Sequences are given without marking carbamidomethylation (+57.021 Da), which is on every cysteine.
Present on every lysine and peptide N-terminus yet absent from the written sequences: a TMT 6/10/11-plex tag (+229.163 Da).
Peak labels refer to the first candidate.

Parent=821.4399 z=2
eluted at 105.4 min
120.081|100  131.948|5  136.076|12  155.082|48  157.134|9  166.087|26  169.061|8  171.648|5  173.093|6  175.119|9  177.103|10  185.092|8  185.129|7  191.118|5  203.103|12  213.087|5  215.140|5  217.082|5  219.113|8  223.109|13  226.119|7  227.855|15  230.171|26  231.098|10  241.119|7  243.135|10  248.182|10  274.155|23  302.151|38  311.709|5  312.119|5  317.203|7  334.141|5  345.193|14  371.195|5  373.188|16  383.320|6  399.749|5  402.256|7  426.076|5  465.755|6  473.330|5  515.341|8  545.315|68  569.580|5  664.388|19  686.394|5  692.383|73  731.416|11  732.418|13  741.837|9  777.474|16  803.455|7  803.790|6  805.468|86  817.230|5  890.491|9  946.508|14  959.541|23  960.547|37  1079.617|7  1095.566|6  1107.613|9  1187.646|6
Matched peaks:
ion	m/z
y1+	166.09
y2+	223.11
b1+	317.20
b3+	545.32
b4+	692.38
b5+	805.47
b7+	959.54
y3-H2O+	334.14
a4+	664.39
a5+	777.47
int PG	155.08
int AL-CO	157.13
int AL	185.13
int FA-CO	191.12
int LE-CO	215.14
int FA	219.11
int LE	243.14
int PGF	302.15
int ALEG	371.20
int PGFA	373.19
F immonium	120.08
whole tag	230.17
Best hit: SLDFLPGFALEGF
Conf.: 0.99
PTMs: only the fixed ones; Calculated mass: 1640.8653 Da; Precursor mass error: -0.0 ppm; Backbone bonds with an ion: 7 of 12; Measured neutral mass: 1640.865 Da; Specificity: one end was not made by the enzyme; Stretches of unproven order: L2-D3, P6-G7, F8-E11

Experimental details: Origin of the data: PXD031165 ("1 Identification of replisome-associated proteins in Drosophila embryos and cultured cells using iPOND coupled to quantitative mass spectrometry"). The sample derives from Drosophila melanogaster. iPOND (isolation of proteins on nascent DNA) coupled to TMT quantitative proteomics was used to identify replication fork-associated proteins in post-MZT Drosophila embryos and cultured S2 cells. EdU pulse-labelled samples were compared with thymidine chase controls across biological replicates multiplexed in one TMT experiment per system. Recorded for this sample: extract: iPOND streptavidin pull-down of EdU-labelled nascent chromatin; multiplexed conditions: EdU pulse and thymidine chase replicates. The protein sample was treated with trypsin for digestion. The peptide ions were fragmented by HCD.